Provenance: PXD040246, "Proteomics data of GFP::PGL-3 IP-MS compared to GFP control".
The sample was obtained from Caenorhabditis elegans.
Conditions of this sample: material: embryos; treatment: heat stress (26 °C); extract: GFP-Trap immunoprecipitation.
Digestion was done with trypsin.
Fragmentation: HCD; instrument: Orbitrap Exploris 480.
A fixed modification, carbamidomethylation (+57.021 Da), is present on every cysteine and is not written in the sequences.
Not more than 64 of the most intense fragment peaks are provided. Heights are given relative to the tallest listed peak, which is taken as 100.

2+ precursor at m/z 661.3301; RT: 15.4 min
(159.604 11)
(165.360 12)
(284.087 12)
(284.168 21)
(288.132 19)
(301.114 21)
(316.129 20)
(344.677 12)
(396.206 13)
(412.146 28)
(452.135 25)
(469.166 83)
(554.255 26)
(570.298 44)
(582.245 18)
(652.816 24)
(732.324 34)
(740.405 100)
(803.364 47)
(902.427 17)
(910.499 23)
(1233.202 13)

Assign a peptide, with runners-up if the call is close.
{"[Gln->pyro-Glu]-QGDQGIGIGTQHK": "near certain"}

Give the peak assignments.
284.168: y(2)
570.298: y(5)
740.405: y(7)
910.499: y(9)
284.087: b(3)
412.146: b(4)
469.166: b(5)
582.245: b(6)
452.135: b(5)-NH3
554.255: a(6)
652.816: parent-NH3++
301.114: internal-GDQ